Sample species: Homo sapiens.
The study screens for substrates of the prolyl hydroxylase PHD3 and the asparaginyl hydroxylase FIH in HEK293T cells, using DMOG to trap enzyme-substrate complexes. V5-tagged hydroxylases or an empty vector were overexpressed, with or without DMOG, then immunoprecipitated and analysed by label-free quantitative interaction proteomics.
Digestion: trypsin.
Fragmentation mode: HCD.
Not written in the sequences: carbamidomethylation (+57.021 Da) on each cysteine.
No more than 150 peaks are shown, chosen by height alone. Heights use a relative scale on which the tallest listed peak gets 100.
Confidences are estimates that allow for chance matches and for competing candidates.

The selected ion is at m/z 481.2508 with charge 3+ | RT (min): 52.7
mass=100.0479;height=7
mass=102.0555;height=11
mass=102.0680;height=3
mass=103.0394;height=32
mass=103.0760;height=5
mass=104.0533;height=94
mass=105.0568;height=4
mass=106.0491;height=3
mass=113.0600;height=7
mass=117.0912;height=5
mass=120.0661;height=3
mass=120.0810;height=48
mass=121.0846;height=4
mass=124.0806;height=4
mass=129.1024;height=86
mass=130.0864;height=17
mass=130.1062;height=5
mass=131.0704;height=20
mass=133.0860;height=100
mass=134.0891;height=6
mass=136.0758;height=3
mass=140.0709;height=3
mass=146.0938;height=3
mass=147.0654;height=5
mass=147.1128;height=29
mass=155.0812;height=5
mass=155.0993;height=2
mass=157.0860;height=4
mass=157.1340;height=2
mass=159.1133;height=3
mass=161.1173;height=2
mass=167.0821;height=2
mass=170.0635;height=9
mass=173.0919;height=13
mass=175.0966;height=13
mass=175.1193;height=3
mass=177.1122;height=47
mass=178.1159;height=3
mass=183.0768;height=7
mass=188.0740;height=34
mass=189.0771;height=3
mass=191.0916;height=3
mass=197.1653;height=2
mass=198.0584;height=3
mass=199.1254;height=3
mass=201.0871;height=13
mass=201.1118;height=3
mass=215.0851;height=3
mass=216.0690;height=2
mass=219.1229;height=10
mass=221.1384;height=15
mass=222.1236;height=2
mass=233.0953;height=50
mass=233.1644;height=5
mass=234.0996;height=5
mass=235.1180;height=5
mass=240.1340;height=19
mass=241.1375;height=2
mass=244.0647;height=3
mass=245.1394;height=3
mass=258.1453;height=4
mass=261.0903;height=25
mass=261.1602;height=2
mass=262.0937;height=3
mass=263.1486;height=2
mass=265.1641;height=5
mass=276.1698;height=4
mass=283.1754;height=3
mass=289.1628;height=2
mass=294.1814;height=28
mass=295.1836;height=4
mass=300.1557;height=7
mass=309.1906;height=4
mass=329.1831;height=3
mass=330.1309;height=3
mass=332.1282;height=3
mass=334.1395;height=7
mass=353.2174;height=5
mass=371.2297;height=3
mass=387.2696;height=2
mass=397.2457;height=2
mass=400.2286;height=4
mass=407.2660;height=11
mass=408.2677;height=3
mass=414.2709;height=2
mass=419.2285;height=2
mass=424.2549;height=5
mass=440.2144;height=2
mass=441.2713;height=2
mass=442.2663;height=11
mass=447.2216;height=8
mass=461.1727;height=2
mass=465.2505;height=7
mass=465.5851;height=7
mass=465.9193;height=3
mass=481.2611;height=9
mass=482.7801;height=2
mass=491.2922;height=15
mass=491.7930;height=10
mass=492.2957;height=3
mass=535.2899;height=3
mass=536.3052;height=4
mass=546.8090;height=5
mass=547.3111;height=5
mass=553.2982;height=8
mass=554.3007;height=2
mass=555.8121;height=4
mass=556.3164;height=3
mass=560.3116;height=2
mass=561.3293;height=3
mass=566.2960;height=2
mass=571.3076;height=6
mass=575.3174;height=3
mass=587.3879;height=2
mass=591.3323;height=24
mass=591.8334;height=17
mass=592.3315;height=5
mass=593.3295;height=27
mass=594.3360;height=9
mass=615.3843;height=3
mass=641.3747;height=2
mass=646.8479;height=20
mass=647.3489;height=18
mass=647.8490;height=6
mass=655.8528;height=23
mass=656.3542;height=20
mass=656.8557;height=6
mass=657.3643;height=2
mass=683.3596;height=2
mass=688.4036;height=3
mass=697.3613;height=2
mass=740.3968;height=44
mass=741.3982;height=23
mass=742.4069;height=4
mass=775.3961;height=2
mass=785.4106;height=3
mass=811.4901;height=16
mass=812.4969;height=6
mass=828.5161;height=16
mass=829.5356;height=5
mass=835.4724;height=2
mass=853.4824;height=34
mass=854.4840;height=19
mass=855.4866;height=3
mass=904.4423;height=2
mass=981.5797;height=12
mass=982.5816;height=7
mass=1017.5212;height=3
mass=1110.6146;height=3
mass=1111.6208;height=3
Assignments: 102.06 (imm(E)) | 104.05 (imm(M)) | 105.06 (imm(M) isotope) | 120.08 (imm(F)) | 121.08 (imm(F) isotope) | 129.10 (y1-H2O) | 130.09 (y1-NH3) | 130.11 (y1-H2O isotope) | 147.11 (y1) | 173.09 (int(EA-CO)) | 183.08 (int(EA-H2O)) | 201.09 (int(EA)) | 233.10 (a2) | 233.16 (int(LF-CO)) | 234.10 (a2 isotope) | 240.13 (int(EK-H2O)) | 241.14 (int(EK-H2O) isotope) | 258.15 (int(EK)) | 261.09 (b2) | 261.16 (int(LF)) | 262.09 (b2 isotope) | 276.17 (y2-H2O) | 294.18 (y2) | 295.18 (y2 isotope) | 300.16 (int(GEL)) | 329.18 (int(AEK)) | 330.13 (int(EAE)) | 332.13 (b3) | 334.14 (int(FGE)) | 353.22 (int(EKL-H2O)) | 371.23 (int(EKL)) | 407.27 (y3) | 408.27 (y3 isotope) | 442.27 (int(AEKL)) | 447.22 (int(LFGE)) | 461.17 (b4) | 491.29 (y8++) | 491.79 (y8++ isotope) | 492.30 (y8++ 2nd isotope) | 536.31 (y4) | 546.81 (y9-H2O++) | 547.31 (y9-H2O++ isotope) | 555.81 (y9++) | 556.32 (y9++ isotope) | 575.32 (y5-H2O) | 591.33 (y10++) | 591.83 (y10++ isotope) | 592.33 (y10++ 2nd isotope) | 593.33 (y5) | 594.34 (y5 isotope) | 646.85 (y11-H2O++) | 647.35 (y11-H2O++ isotope) | 647.85 (y11-H2O++ 2nd isotope) | 655.85 (y11++) | 656.35 (y11++ isotope) | 656.86 (y11++ 2nd isotope) | 740.40 (y6) | 741.40 (y6 isotope) | 742.41 (y6 2nd isotope) | 835.47 (y7-H2O) | 853.48 (y7) | 854.48 (y7 isotope) | 855.49 (y7 2nd isotope) | 981.58 (y8) | 982.58 (y8 isotope) | 1110.61 (y9) | 1111.62 (y9 isotope)
Rank 1: MEAEKLFGELFK (confidence 0.99)
Mods: none
Theoretical neutral mass: 1440.7323 Da
Matched intensity: 62%
Bond coverage: 11 of 11
Measured neutral mass: 1440.731 Da